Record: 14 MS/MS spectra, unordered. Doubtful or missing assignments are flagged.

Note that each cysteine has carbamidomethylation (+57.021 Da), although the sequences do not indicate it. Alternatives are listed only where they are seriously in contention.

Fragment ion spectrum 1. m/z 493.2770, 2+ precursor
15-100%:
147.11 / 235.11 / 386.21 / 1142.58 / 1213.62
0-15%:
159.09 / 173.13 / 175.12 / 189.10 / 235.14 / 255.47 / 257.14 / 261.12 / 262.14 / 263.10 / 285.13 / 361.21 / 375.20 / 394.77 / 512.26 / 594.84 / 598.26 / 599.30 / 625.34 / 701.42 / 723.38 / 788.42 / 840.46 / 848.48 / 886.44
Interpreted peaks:
| m/z | ion |
|---|---|
| 147.11 | y1 +K |
| 262.14 | y2 +D |
| 361.21 | y3 +V |
| 701.42 | y7 |
| 848.48 | y8 +F |
| 285.13 | b2 +HF |
| 512.26 | b5 +GGL |
| 625.34 | b6 +L |
| 257.14 | a2 |
Match: HFGGLLVDK
Conf.: 99%
Alternatives: none close
Calculated mass: 984.5393 Da
Explained intensity: 19%
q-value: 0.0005
Protein match: Cullin-1 (cul-1, Q17389)
Organism: Caenorhabditis elegans

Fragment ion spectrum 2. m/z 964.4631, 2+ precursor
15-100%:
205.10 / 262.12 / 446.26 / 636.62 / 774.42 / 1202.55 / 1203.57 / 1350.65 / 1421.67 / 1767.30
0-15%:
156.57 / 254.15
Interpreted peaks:
| m/z | ion |
|---|---|
| 446.26 | y4 |
| 1202.55 | y12 |
| 205.10 | b2 +GF |
| 262.12 | b3 +G |
Match: GFGFVAFADQDAAGQAVEK
Conf.: 60%
Alternatives: none close

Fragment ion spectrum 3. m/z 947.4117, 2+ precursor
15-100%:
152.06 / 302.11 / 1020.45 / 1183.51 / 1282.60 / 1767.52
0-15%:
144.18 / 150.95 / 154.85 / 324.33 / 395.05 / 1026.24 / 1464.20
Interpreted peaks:
| m/z | ion |
|---|---|
| 1020.45 | y9 |
| 1183.51 | y10 +Y |
| 1282.60 | y11 +V |
| 302.11 | b2 +WD |
Match: WDYFVYGNNASESWR
Conf.: 90%
Alternatives: none close
Calculated mass: 1892.8118 Da
Explained intensity: 56%
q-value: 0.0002
Protein match: Cytosolic carboxypeptidase 1 (ccpp-1, O76373)
Organism: Caenorhabditis elegans

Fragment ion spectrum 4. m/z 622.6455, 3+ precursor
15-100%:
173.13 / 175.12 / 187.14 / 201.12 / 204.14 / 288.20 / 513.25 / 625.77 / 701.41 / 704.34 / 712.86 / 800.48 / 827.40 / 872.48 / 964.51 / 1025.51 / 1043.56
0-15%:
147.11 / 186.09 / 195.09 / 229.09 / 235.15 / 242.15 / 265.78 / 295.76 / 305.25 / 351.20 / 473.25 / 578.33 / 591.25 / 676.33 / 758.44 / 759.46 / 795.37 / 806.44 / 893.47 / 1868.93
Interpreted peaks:
| m/z | ion |
|---|---|
| 147.11 | y1 +K |
| 204.14 | y2 +G |
| 351.20 | y3 +F |
| 578.33 | y5 +QV |
| 806.44 | y7 +DI |
| 893.47 | y8 +S |
| 964.51 | y9 +A |
Match: GDGQTLQTTASDIQVFGK
Conf.: 90%
Alternatives: none close
Calculated mass: 1864.9167 Da
Explained intensity: 12%
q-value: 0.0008
Protein match: protein-synthesizing GTPase (tufm-2, G5EDF5)
Organism: Caenorhabditis elegans

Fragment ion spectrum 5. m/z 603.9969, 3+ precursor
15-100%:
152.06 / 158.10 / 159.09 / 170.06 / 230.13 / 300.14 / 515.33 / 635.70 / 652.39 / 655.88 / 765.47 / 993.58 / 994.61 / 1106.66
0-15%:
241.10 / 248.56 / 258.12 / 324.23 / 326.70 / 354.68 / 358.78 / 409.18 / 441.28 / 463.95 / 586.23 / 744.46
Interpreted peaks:
| m/z | ion |
|---|---|
| 515.33 | y5 |
| 652.39 | y6 +H |
| 326.70 | y6^2 |
| 765.47 | y7 +L |
| 993.58 | y9 +DI |
| 1106.66 | y10 +I |
| 655.88 | y12^2 +GF |
| 258.12 | b2 +WA |
| 441.28 | y4-17 |
| 230.13 | a2 |
| 159.09 | immonium W |
Match: WAGNAGFIDILHGIGLR
Conf.: 90%
Alternatives: none close
Calculated mass: 1808.9686 Da
Explained intensity: 46%
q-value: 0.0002
Protein match: Saccharopine dehydrogenase (aass-1, U4PFH6)
Organism: Caenorhabditis elegans

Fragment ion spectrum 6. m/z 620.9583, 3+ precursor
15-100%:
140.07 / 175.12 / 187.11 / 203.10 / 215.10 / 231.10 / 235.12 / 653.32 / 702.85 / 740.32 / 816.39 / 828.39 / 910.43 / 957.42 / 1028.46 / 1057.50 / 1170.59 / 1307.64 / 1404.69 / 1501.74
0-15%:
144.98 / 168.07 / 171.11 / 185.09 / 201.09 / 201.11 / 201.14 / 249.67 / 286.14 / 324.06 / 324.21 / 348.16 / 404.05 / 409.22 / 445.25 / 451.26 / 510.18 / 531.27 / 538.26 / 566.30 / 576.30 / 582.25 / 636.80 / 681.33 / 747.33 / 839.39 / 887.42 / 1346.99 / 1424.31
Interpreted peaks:
| m/z | ion |
|---|---|
| 175.12 | y1 +R |
| 451.26 | y3 +YI |
| 566.30 | y4 +D |
| 653.32 | y5 +S |
| 816.39 | y6 +Y |
| 887.42 | y7 +A |
| 747.33 | b6 |
| 957.42 | b8-17 |
| 1028.46 | b9-17 |
Match: KTECPMLNAYSDYIR
Conf.: 99%
Alternatives: none close
Calculated mass: 1859.8546 Da
Explained intensity: 16%
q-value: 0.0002
Protein match: RNA-binding protein RO60 (rop-1, Q27274)
Organism: Caenorhabditis elegans

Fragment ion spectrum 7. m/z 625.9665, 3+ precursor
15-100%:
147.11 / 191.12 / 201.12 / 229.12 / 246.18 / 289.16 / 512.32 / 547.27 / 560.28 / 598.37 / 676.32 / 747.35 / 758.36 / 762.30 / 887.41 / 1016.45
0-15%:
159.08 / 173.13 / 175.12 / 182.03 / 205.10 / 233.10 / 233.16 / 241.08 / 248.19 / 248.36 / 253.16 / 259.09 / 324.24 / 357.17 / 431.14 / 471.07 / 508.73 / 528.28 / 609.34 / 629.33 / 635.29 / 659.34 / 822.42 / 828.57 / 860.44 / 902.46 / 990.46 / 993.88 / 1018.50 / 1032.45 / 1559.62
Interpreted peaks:
| m/z | ion |
|---|---|
| 147.11 | y1 +K |
| 246.18 | y2 +V |
| 547.27 | y5 +GED |
| 676.32 | y6 +E |
| 747.35 | y7 +A |
| 860.44 | y8 +L |
| 528.28 | b4 |
| 758.36 | b6 +TE |
| 887.41 | b7 +E |
| 1016.45 | b8 +E |
| 508.73 | b8^2 |
| 241.08 | int. EE-18 |
| 259.09 | int. EE |
| 431.14 | int. EGED |
Match: EREITEEELAEGEDVK
Conf.: 99%
Alternatives: none close
Calculated mass: 1874.8745 Da
Explained intensity: 52%
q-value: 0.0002
Protein match: FHA domain-containing protein (pmlr-1, P91125)
Organism: Caenorhabditis elegans

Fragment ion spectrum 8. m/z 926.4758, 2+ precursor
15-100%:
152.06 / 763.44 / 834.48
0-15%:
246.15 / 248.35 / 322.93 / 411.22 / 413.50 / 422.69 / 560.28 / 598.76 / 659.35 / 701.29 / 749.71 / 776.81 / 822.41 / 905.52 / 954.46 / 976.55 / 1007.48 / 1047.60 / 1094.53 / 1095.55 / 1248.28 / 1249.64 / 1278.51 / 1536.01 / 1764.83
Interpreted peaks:
| m/z | ion |
|---|---|
| 763.44 | y7 |
| 834.48 | y8 +A |
| 905.52 | y9 +A |
| 976.55 | y10 +A |
| 1047.60 | y11 +A |
| 1249.64 | y13 +SD |
Match: ETLASTSDAAAAPPPPISR
Conf.: 90%
Alternatives: none close
Calculated mass: 1850.9374 Da
Explained intensity: 62%
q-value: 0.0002
Protein match: DMAP1-binding domain-containing protein (dip-2, A0A061AD00)
Organism: Caenorhabditis elegans

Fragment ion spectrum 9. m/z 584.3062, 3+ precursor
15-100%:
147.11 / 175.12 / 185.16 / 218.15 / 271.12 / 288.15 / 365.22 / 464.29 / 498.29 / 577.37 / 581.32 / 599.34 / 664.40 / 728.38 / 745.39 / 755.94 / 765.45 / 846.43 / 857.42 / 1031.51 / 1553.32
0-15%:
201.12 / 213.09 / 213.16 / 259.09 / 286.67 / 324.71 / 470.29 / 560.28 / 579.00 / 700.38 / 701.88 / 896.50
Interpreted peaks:
| m/z | ion |
|---|---|
| 147.11 | y1 +K |
| 218.15 | y2 +A |
| 365.22 | y3 +F |
| 464.29 | y4 +V |
| 577.37 | y5 +L |
| 664.40 | y6 +S |
| 765.45 | y7 +T |
| 288.15 | b2 +MR |
| 498.29 | b4 +PL |
| 599.34 | b5 +T |
| 728.38 | b6 +E |
| 857.42 | b7 +E |
| 201.12 | y2-17 |
| 271.12 | b2-17 |
| 581.32 | b5-18 |
| 470.29 | a4 |
| 700.38 | a6 |
| 185.16 | int. LV-28 |
| 213.16 | int. LV |
| 259.09 | int. EE |
Match: MRPLTEEETSLVFAK
Conf.: 99%
Alternatives: none close
Calculated mass: 1749.8971 Da
Explained intensity: 73%
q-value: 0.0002
Protein match: 60S ribosome subunit biogenesis protein NIP7 homolog (C43E11.9, P91154)
Organism: Caenorhabditis elegans

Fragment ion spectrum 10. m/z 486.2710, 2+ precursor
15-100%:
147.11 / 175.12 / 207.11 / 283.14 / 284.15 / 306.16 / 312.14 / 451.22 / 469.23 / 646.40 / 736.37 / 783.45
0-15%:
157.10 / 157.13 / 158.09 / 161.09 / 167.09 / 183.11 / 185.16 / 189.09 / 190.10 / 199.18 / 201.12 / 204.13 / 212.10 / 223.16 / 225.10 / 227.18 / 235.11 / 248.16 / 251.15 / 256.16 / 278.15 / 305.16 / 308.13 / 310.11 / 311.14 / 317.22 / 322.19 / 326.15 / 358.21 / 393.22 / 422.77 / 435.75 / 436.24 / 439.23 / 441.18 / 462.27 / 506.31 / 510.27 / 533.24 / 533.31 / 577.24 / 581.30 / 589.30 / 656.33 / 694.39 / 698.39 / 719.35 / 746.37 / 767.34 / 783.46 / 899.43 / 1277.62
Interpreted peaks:
| m/z | ion |
|---|---|
| 147.11 | y1 +K |
| 278.15 | y2 +M |
| 462.27 | y4 +AL |
| 533.31 | y5 +A |
| 646.40 | y6 +I |
| 783.45 | y7 +H |
| 435.75 | y8^2 +S |
| 189.09 | b2 +TS |
| 326.15 | b3 +H |
| 439.23 | b4 +I |
| 510.27 | b5 +A |
| 581.30 | b6 +A |
| 694.39 | b7 +L |
| 308.13 | b3-18 |
| 161.09 | a2 |
| 256.16 | int. IAA |
| 322.19 | int. HIA |
| 393.22 | int. HIAA |
Match: TSHIAALMK
Conf.: 99%
Alternatives: none close
Calculated mass: 970.5270 Da
Explained intensity: 25%
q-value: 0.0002
Protein match: 26S rRNA (cytosine-C(5))-methyltransferase nsun-1 (nsun-1, Q9TYV5)
Organism: Caenorhabditis elegans

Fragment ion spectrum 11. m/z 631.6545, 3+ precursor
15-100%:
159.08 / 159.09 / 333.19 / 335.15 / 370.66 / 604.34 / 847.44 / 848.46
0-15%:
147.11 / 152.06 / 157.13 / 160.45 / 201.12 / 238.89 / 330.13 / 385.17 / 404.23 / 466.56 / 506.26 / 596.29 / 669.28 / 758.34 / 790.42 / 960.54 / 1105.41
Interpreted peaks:
| m/z | ion |
|---|---|
| 147.11 | y1 +K |
| 847.44 | y7 |
| 159.08 | b2 +SA |
Match: SAASNYKIPNPNIDFNK
Conf.: 60%
Alternatives: none close

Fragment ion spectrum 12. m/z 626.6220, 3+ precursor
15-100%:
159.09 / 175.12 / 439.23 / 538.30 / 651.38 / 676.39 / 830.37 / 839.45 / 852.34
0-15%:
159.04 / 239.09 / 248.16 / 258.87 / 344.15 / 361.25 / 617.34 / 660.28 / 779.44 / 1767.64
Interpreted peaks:
| m/z | ion |
|---|---|
| 175.12 | y1 +R |
| 439.23 | y3 +YT |
| 538.30 | y4 +V |
| 651.38 | y5 +L |
| 779.44 | y6 +Q |
Match: NTTFSCIDCQLVYTR
Conf.: 90%
Alternatives: none close
Calculated mass: 1876.8448 Da
Explained intensity: 31%
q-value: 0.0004
Protein match: Uncharacterized protein C16C10.8 (C16C10.8, Q09464)
Organism: Caenorhabditis elegans

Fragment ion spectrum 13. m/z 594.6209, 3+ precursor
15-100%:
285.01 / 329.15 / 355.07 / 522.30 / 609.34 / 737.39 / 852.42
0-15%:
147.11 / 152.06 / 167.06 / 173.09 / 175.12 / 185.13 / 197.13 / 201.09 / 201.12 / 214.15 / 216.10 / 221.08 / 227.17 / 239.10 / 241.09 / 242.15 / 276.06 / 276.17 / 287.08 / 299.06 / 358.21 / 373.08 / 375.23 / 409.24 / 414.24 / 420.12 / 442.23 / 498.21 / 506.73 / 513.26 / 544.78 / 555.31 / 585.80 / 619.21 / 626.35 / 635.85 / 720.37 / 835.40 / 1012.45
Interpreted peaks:
| m/z | ion |
|---|---|
| 175.12 | y1 +R |
| 276.17 | y2 +T |
| 375.23 | y3 +V |
| 522.30 | y4 +F |
| 609.34 | y5 +S |
| 737.39 | y6 +Q |
| 852.42 | y7 +D |
| 1012.45 | y8 +C |
| 506.73 | y8^2 |
| 201.09 | b2 +AE |
| 329.15 | b3 +Q |
| 442.23 | b4 +I |
| 555.31 | b5 +L |
| 626.35 | b6 +A |
| 358.21 | y3-17 |
| 720.37 | y6-17 |
| 835.40 | y7-17 |
| 498.21 | y8-17^2 |
| 173.09 | a2 |
| 414.24 | a4 |
| 185.13 | int. LA |
| 201.12 | int. VT |
| 214.15 | int. QI-28 |
| 216.10 | int. QS |
| 227.17 | int. IL |
| 242.15 | int. QI |
| 276.06 | int. CD |
| 420.12 | int. GSCD |
Match: AEQILAGSCDQSFVTR
Conf.: 99%
Alternatives: none close
Calculated mass: 1780.8414 Da
Explained intensity: 51%
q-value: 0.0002
Protein match: FH2 domain-containing protein (CELE_Y55F3AM.13, Q9N362)
Organism: Caenorhabditis elegans

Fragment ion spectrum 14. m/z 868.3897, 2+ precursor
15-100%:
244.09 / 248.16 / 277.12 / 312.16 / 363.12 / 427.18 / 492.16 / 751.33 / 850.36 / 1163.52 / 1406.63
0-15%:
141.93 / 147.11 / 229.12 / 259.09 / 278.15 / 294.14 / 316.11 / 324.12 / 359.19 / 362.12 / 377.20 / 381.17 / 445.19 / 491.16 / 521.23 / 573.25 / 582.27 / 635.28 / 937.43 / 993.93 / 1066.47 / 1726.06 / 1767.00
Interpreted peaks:
| m/z | ion |
|---|---|
| 147.11 | y1 +K |
| 278.15 | y2 +M |
| 521.23 | y4 +DQ |
| 751.33 | y6 +TE |
| 937.43 | y8 +SV |
| 1066.47 | y9 +E |
| 1163.52 | y10 +P |
| 582.27 | y10^2 |
| 1406.63 | y12 +DQ |
| 445.19 | b4 |
| 573.25 | b5 +Q |
| 312.16 | b3-18 |
| 427.18 | b4-18 |
| 229.12 | int. LD |
| 244.09 | int. DQ |
Match: ESLDQPESVTEDQMK
Conf.: 99%
Alternatives: none close
Calculated mass: 1734.7618 Da
Explained intensity: 51%
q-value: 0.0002
Protein match: Putative folylpolyglutamate synthase (F25B5.6, Q09509)
Organism: Caenorhabditis elegans

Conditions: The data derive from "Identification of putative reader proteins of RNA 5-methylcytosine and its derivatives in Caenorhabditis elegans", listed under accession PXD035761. This one is from Caenorhabditis elegans. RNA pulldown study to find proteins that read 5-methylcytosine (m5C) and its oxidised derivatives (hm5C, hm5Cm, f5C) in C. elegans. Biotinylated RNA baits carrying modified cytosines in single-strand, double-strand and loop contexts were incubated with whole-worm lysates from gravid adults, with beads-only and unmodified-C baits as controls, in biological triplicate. The protease here was trypsin. Data acquired on Q Exactive. Note that fragments of known charge are reported as if singly charged.